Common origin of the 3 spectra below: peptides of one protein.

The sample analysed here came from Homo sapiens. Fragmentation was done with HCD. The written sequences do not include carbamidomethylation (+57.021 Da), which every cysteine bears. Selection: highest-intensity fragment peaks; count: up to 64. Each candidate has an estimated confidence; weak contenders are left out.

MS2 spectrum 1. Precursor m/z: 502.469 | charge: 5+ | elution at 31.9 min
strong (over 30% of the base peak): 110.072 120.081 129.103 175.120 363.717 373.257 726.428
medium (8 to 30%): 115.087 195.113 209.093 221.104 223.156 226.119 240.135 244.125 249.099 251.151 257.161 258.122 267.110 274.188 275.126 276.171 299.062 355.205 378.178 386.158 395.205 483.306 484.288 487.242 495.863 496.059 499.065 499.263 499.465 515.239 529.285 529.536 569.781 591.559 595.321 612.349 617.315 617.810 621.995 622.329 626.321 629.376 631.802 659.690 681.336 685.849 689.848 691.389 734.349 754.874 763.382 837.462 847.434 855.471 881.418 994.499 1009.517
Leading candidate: KEHHLSDREFVFKEPQQVVR
Confidence: 0.99
Lower-ranked matches: none
Labelled peaks: {"726.428": "y6", "110.072": "immonium H", "175.120": "y1", "363.717": "y6++", "120.081": "immonium F", "373.257": "y3", "612.349": "y5-NH3", "629.376": "y5", "274.188": "y2", "355.205": "y6-NH3++", "855.471": "y7", "484.288": "y4-NH3", "681.336": "b11-NH3++", "499.263": "parent-NH3^5 iso1", "499.065": "parent-NH3^5", "226.119": "internal-PQ", "267.110": "internal-EH", "622.329": "y15+++ iso1", "249.099": "internal-EH-H2O", "515.239": "b4-NH3", "631.802": "b10-NH3++", "378.178": "b3-NH3", "276.171": "internal-FK", "395.205": "b3", "499.465": "parent-NH3^5 iso2", "621.995": "y15+++", "754.874": "b12-NH3++", "240.135": "b2-H2O", "763.382": "b12++", "689.848": "b11++", "837.462": "y7-H2O", "483.306": "y4-H2O", "251.151": "internal-HL", "275.126": "internal-HH", "659.690": "y16+++", "257.161": "y2-NH3", "223.156": "internal-HL-CO", "258.122": "b4-NH3++"}

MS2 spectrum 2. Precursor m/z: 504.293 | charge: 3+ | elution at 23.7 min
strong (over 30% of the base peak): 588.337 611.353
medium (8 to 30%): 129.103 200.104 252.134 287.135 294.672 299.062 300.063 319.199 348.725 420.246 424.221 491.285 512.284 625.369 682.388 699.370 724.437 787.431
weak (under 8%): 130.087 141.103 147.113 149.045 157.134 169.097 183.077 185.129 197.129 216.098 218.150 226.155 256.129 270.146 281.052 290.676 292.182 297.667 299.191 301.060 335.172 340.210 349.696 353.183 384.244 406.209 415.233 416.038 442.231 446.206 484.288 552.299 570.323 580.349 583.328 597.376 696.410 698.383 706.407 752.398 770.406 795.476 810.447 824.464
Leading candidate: PVKSQAIAQPATTAK
Confidence: 0.99
Lower-ranked matches: none
Labelled peaks: {"588.337": "y6", "611.353": "b6", "699.370": "y7-NH3", "787.431": "y8", "294.672": "y6++", "129.103": "y1-H2O", "491.285": "y5", "420.246": "y4", "724.437": "b7", "319.199": "y3", "200.104": "internal-QA", "252.134": "internal-PAT-H2O", "287.135": "internal-SQA", "795.476": "b8", "270.146": "internal-PAT", "169.097": "internal-PA", "570.323": "y6-H2O", "147.113": "y1", "442.231": "internal-PATTA", "218.150": "y2", "130.087": "y1-NH3", "698.383": "y7-H2O", "297.667": "b6-NH3++", "349.696": "y7-H2O++", "157.134": "internal-AI-CO", "185.129": "internal-AI", "770.406": "y8-NH3", "197.129": "b2", "216.098": "internal-SQ", "141.103": "internal-PA-CO", "415.233": "internal-KSQA"}

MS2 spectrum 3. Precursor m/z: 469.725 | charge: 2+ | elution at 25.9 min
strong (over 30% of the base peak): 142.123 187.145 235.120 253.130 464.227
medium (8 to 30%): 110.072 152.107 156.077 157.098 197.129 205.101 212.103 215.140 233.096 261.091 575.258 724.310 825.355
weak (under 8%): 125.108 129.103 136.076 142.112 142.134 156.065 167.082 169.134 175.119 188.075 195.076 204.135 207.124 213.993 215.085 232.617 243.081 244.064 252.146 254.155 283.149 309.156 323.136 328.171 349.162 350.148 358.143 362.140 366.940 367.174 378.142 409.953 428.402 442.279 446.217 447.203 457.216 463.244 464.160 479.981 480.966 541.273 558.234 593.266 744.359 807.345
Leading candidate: ITMEPNPH
Confidence: 0.99
Lower-ranked matches: none
Labelled peaks: {"253.130": "y2", "464.227": "y4", "235.120": "y2-H2O", "187.145": "a2", "575.258": "y5-H2O", "156.077": "y1", "215.140": "b2", "110.072": "immonium H", "212.103": "internal-PN", "233.096": "internal-TM", "724.310": "y6", "197.129": "b2-H2O", "205.101": "internal-TM-CO", "825.355": "y7", "261.091": "internal-ME", "447.203": "y4-NH3", "328.171": "b3-H2O", "807.345": "y7-H2O", "446.217": "y4-H2O", "362.140": "internal-TME", "215.085": "internal-TM-H2O", "593.266": "y5", "349.162": "y3-H2O", "243.081": "internal-ME-H2O", "367.174": "y3", "457.216": "b4-H2O", "350.148": "y3-NH3", "232.617": "y4++", "309.156": "internal-PNP", "358.143": "internal-MEP"}

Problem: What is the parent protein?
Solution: Alpha-ketoglutarate-dependent dioxygenase alkB homolog 3 (ALKBH3, Q96Q83).

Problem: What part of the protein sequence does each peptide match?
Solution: PVKSQAIAQPATTAK (17-31), KEHHLSDREFVFKEPQQVVR (45-64), ITMEPNPH (146-153).

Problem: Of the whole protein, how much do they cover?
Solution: 43 of its 286 residues (15%).